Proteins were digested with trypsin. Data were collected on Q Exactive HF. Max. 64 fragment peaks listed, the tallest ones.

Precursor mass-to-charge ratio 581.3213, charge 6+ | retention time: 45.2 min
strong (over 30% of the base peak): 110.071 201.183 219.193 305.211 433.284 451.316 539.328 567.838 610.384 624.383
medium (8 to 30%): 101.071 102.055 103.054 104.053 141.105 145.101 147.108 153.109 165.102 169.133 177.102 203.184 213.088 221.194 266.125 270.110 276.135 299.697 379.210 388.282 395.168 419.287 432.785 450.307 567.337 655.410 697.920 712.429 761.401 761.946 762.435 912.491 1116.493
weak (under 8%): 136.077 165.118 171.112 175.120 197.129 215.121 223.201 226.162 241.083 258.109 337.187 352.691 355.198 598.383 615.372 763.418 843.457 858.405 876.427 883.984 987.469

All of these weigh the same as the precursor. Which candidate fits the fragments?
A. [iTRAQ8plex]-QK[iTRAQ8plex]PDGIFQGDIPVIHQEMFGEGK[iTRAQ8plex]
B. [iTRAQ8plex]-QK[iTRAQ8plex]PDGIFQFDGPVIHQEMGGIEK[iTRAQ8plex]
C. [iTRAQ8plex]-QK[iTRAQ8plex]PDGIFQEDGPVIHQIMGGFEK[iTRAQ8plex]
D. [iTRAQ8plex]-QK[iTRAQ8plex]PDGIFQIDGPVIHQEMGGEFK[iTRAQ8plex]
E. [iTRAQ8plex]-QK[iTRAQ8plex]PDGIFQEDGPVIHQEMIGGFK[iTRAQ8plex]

Answer: E
The number of matched b and y ions is 8 for A, 9 for B, 10 for C, 10 for D and 14 for E.

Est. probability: 0.99
Marked peaks:
| m/z | ion |
|---|---|
| 101.071 | Imm-Q |
| 102.055 | Imm-E |
| 104.053 | Imm-M |
| 110.071 | Imm-H |
| 169.133 | int. PV-CO |
| 171.112 | int. GI |
| 197.129 | int. PV |
| 213.088 | int. PD |
| 226.162 | y1^2+ |
| 258.109 | int. QE |
| 266.125 | int. HQ |
| 270.110 | int. PDG |
| 276.135 | int. FQ |
| 299.697 | y2^2+ |
| 305.211 | intact tag |
| 379.210 | int. IHQ |
| 395.168 | int. HQE |
| 433.284 | b2^2+ |
| 451.316 | y1 |
| 539.328 | b4^2+ |
| 567.838 | b5^2+ |
| 598.383 | y2 |
| 615.372 | b6-H2O^2+ |
| 624.383 | b6^2+ |
| 655.410 | y3 |
| 697.920 | b7^2+ |
| 712.429 | y4 |
| 761.946 | b8^2+ |
| 883.984 | b10^2+ |
| 912.491 | b11^2+ |